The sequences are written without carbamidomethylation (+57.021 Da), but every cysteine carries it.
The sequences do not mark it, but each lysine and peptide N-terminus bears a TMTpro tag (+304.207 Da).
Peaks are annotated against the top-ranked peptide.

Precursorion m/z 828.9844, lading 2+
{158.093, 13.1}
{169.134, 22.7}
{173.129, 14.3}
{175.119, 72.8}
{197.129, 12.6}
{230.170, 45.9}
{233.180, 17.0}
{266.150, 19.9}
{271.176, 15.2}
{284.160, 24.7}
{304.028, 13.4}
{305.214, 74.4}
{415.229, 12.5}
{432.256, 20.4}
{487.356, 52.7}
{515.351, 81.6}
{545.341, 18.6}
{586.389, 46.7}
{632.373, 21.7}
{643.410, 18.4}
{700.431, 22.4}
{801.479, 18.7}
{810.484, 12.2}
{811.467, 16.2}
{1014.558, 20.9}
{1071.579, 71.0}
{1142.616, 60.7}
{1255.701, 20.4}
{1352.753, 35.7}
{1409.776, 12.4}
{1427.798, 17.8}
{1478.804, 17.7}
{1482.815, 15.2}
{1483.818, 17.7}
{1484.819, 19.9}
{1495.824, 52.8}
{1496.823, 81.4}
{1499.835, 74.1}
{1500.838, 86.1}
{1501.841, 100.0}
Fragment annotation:
175.119	y(1) +R
432.256	y(4) +GSL
545.341	y(5) +L
632.373	y(6) +S
1014.558	y(10)
1071.579	y(11) +G
1142.616	y(12) +A
1255.701	y(13) +L
515.351	b(2) +PL
586.389	b(3) +A
643.410	b(4) +G
700.431	b(5) +G
158.093	y(1)-NH3
271.176	y(2)-NH3
415.229	y(4)-NH3
810.484	y(8)-H2O
811.467	b(6)-H2O
487.356	a(2)
169.134	int. PV-CO
197.129	int. PV
266.150	int. PVS-H2O
284.160	int. PVS
305.214	intact tag
Candidate: PLAGGEPVSLGSLR
Estimated confidence: 99%
Theoretical neutral mass: 1655.9531 Da
Precursor mass error: +0.7 ppm
Matched intensity: 54%
Backbone bonds with an ion: 9 of 13
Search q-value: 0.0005
From protein: Glutathione peroxidase 1 (Gpx1, P04041)
Species: Rattus norvegicus
Order not fixed by the main ion series: E6-V8, G11-L13

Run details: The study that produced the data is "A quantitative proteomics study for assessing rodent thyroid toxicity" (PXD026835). Organism: Rattus norvegicus. Sample details: strain: Wistar (RjHan:WI), male; material: liver; fraction: 1. The peptides result from digestion with trypsin. MS2 spectra: HCD, acquired on Q Exactive HF.